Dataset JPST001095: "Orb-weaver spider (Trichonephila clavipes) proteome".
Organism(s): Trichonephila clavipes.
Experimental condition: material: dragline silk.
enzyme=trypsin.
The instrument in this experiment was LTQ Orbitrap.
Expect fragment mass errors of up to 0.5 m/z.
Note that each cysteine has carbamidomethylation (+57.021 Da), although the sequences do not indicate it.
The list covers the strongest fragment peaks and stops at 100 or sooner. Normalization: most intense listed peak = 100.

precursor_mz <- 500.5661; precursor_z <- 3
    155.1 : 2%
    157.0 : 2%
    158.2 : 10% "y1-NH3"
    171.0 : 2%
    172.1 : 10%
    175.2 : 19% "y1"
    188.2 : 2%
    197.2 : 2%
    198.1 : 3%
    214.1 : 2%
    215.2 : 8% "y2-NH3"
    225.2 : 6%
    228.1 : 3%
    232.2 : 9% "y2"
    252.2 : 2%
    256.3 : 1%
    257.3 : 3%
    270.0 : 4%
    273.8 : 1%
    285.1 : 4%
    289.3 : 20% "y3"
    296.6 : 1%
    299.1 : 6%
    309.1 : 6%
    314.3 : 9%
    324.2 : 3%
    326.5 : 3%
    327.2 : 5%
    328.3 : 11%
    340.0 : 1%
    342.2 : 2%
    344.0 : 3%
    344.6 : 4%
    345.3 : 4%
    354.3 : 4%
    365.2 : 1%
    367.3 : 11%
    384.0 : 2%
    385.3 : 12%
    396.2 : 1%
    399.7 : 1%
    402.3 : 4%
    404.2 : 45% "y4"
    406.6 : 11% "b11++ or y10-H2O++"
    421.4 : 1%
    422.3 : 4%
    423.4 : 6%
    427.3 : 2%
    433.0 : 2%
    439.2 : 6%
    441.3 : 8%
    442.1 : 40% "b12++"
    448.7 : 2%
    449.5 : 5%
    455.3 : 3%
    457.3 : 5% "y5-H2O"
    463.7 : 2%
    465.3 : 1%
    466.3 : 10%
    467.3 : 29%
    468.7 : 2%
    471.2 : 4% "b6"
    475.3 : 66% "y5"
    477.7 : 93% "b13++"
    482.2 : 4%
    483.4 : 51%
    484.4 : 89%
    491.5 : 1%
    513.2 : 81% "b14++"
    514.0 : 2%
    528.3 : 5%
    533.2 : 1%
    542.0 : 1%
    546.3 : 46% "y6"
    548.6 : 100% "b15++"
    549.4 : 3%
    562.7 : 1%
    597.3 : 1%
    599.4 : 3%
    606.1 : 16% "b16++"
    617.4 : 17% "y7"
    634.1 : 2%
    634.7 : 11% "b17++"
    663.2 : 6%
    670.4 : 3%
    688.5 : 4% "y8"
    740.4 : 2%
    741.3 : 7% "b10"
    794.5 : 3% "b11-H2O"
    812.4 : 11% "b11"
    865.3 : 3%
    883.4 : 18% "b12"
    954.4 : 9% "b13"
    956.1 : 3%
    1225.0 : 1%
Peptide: GPGGDSGAAAAAAAADGGR
Probability correct: 0.75
Alternative assignments: GPGGESGGAAAAAAADGGR (0.25)
The fragments do not clearly separate these candidates.
Observed mass: 1498.676 Da